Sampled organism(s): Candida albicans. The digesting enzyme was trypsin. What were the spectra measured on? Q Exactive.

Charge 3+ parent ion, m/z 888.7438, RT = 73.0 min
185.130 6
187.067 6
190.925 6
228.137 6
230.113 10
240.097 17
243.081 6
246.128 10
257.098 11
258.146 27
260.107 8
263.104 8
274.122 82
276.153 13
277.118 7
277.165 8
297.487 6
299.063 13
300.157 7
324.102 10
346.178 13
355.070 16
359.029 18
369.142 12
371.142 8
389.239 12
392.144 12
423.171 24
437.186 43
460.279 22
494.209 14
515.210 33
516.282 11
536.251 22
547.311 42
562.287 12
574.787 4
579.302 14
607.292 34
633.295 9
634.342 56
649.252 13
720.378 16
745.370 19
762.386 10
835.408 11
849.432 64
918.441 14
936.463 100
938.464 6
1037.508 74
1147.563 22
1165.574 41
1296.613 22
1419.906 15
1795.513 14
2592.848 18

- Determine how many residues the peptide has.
  The peptide has 23 residues.

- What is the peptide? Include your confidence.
  LC[Carbamidomethyl]YVALDFEQEMQTSSQSSAIEK
Confidence: 99%

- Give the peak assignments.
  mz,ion
185.13,int AL
230.11,int QT
246.13,a2
258.15,y2-H2O
260.11,int MQ
263.10,int DF
274.12,b2
276.15,y2
277.12,int FE
300.16,int ALD
324.10,int C[Carbamidomethyl]Y
389.24,y3
392.14,int DFE
423.17,int C[Carbamidomethyl]YV
437.19,b3
460.28,y4
494.21,int C[Carbamidomethyl]YVA
536.25,b4
547.31,y5
607.29,b5
634.34,y6
720.38,b6
745.37,y7-NH3
835.41,b7
849.43,y8
918.44,y9-H2O
936.46,y9
1037.51,y10
1147.56,y11-H2O
1165.57,y11
1296.61,y12

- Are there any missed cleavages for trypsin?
  No missed sites.

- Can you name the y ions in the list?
  y2, y3, y4, y5, y6, y8, y9, y10, y11 and y12.